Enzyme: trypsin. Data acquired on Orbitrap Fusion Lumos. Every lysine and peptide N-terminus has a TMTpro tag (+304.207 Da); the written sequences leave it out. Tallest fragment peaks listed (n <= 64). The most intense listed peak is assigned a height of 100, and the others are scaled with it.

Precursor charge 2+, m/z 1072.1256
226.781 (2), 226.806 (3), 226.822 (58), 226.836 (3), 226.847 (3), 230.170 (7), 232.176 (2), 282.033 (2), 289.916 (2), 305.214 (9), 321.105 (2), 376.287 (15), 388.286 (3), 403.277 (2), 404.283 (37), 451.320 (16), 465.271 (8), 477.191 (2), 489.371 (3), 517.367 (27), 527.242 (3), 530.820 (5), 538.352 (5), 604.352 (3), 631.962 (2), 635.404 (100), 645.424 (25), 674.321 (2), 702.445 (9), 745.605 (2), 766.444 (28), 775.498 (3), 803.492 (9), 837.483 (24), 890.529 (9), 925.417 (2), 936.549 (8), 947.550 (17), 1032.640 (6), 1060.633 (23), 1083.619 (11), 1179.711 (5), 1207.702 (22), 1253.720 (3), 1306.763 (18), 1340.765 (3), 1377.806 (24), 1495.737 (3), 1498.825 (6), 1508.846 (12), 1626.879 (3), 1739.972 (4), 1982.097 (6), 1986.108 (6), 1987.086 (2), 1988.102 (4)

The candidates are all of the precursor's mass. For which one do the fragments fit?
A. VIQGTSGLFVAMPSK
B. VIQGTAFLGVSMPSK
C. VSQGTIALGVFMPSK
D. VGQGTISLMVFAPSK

Choice A, VIQGTSGLFVAMPSK. The b and y ion matches total 24 for A, 15 for B, 10 for C and 9 for D.

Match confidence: secure, 99%
Annotation: 305.214 (intact tag); 376.287 (a1); 404.283 (b1); 451.320 (y1); 489.371 (a2); 517.367 (b2); 538.352 (y2); 635.404 (y3); 645.424 (b3); 702.445 (b4); 766.444 (y4); 775.498 (a5); 803.492 (b5); 837.483 (y5); 890.529 (b6); 936.549 (y6); 947.550 (b7); 1032.640 (a8); 1060.633 (b8); 1083.619 (y7); 1179.711 (a9); 1207.702 (b9); 1253.720 (y9); 1306.763 (b10); 1340.765 (y10); 1377.806 (b11); 1498.825 (y12); 1508.846 (b12); 1626.879 (y13); 1739.972 (y14)